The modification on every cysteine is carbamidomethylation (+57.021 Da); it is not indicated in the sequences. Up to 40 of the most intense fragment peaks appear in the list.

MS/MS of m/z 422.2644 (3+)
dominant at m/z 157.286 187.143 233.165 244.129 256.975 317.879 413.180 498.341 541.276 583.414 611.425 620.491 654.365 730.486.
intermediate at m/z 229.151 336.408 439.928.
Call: KPWEIIIRPI
Posterior probability: 90%
Alternative assignments: -
Elemental formula: C62H101N15O13
Theoretical neutral mass: 1263.7703 Da
Precursor mass error: +0.8 ppm
Backbone bonds with an ion: 4 of 9
Order not fixed by the main ion series: K1-E4, I7-R8, P9-I10
Peak identities: 498.34 y4+, 654.37 b5+, 611.43 y5+, 541.28 b4+, 413.18 internal-PWE, 229.15 y2+

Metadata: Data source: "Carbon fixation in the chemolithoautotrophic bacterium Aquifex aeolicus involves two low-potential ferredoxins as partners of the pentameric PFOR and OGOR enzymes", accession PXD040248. Organism(s): Aquifex aeolicus. enzyme=trypsin. The mass spectrometer used was Q Exactive, with HCD as the fragmentation method.